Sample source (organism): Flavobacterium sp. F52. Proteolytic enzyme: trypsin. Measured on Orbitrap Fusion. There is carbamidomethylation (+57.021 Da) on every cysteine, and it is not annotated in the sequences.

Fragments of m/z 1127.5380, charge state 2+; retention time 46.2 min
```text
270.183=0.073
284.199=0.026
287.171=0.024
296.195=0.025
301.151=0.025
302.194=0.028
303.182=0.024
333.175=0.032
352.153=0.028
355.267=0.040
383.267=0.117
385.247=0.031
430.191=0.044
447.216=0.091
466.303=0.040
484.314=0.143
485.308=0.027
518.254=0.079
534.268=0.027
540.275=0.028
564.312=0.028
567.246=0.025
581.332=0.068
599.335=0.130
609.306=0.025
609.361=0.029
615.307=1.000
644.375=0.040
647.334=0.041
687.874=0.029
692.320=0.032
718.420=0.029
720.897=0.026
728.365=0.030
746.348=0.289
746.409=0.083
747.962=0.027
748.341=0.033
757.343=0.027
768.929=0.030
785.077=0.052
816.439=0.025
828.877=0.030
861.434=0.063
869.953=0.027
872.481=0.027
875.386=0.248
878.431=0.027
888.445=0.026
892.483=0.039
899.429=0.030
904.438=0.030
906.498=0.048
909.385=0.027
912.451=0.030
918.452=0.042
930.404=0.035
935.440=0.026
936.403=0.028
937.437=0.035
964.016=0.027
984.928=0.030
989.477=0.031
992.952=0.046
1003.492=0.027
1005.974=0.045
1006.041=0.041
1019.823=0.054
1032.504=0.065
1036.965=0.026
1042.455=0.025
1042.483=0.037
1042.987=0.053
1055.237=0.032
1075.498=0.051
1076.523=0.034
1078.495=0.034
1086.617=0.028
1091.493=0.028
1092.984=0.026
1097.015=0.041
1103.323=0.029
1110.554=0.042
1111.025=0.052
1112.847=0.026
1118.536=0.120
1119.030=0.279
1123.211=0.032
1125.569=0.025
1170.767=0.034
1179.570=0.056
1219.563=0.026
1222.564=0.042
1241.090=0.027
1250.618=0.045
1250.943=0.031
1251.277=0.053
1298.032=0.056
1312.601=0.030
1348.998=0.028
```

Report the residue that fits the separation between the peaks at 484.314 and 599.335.
Spacing 115.021 -> aspartate (D), residue mass 115.027.

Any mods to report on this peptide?
Negative.

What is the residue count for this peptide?
The peptide is 21 residues long.

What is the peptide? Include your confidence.
VAVLTDFDGNFSIEMPANADK
Certainty: high, 99%

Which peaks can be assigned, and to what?
b3+ 270.18 | y3+ 333.18 | a4+ 355.27 | b4+ 383.27 | y4-NH3+ 430.19 | y4+ 447.22 | b5-H2O+ 466.30 | b5+ 484.31 | y5+ 518.25 | b6-H2O+ 581.33 | b6+ 599.34 | y6+ 615.31 | y7+ 746.35 | b7+ 746.41 | b8+ 861.43 | y8+ 875.39 | b9+ 918.45 | y17++ 936.40 | y18++ 992.95 | b10+ 1032.50 | y19++ 1042.48 | y19++ 13C 1042.99 | y10+ 1075.50 | p-H2O++ 1118.54 | p-NH3++ 1119.03 | b11+ 1179.57 | y11+ 1222.56

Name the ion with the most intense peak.
m/z 615.307 is due to y6+, that is, the last 6 residues (PANADK), charge 1+.

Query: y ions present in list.
y3, y4, y5, y6, y7, y8, y10, y11, y17, y18 and y19.